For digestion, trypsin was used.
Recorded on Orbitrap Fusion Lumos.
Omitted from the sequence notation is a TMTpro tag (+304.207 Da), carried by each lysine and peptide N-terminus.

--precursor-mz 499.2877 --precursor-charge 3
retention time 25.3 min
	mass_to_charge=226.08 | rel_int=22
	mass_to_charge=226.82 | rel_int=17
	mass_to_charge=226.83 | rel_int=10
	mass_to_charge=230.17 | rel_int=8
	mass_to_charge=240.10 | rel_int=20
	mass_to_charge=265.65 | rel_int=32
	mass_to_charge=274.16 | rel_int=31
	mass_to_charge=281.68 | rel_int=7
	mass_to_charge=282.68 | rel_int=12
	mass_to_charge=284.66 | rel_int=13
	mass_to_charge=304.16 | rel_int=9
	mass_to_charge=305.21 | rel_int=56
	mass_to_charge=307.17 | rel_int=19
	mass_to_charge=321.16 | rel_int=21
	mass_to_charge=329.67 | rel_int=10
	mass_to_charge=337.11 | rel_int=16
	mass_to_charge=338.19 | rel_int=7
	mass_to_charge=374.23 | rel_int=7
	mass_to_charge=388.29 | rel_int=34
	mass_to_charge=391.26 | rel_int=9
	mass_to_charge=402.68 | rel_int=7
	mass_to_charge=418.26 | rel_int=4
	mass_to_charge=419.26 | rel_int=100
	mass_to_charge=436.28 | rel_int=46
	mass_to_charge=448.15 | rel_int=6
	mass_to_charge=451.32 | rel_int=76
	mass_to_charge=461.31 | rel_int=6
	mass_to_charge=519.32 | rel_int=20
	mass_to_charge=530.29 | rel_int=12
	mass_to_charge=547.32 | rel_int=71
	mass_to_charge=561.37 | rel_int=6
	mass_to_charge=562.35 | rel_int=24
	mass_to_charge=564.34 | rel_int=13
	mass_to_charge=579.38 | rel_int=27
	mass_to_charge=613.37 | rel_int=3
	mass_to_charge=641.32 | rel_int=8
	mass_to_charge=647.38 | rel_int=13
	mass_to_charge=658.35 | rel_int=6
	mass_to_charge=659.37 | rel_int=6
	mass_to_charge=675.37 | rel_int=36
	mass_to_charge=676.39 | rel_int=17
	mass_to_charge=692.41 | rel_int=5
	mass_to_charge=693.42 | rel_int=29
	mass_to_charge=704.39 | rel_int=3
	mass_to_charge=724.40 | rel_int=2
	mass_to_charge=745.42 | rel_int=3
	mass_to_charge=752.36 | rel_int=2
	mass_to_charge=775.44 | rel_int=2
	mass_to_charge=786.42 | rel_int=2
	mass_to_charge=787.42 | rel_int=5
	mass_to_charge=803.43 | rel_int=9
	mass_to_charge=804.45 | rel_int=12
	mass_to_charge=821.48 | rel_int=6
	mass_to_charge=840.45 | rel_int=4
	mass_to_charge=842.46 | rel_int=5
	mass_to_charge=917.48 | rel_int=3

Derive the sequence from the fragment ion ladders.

The precursor appears at m/z 499.2877 with charge 3+; its neutral mass is 1494.841 Da.

y-ion ladder, read starting at the C-terminus, from H2O plus a proton (19.018):
y1 451.32: +432.30 = K(+304.21)
y2 579.38: +128.06 = Q
y3 693.42: +114.04 = N
y4 821.48: +128.06 = Q
Taking the last y ion from MH+ leaves 674.37 = a gap, not read here

Start at 1.007 (a proton) and follow the b series from the N-terminus:
b1 419.26: +418.25 = N with the terminal +304.21
b2 547.32: +128.06 = Q
b3 675.37: +128.05 = Q
b4 803.43: +128.06 = Q
b5 917.48: +114.05 = N
Difference between MH+ less water and the last b ion: 560.36 = a gap consistent with K(+304.21) + Q

So the match is NQQQNQK, and its mass works out to 1494.840 Da.

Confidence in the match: 99%
Annotation: 451.32 -> y1+, 579.38 -> y2+, 693.42 -> y3+, 821.48 -> y4+, 419.26 -> b1+, 547.32 -> b2+, 675.37 -> b3+, 803.43 -> b4+, 917.48 -> b5+, 561.37 -> y2-H2O+, 562.35 -> y2-NH3+, 281.68 -> y2-NH3++, 676.39 -> y3-NH3+, 804.45 -> y4-NH3+, 530.29 -> b2-NH3+, 658.35 -> b3-NH3+, 391.26 -> a1+, 519.32 -> a2+, 647.38 -> a3+, 775.44 -> a4+, 305.21 -> cleaved tag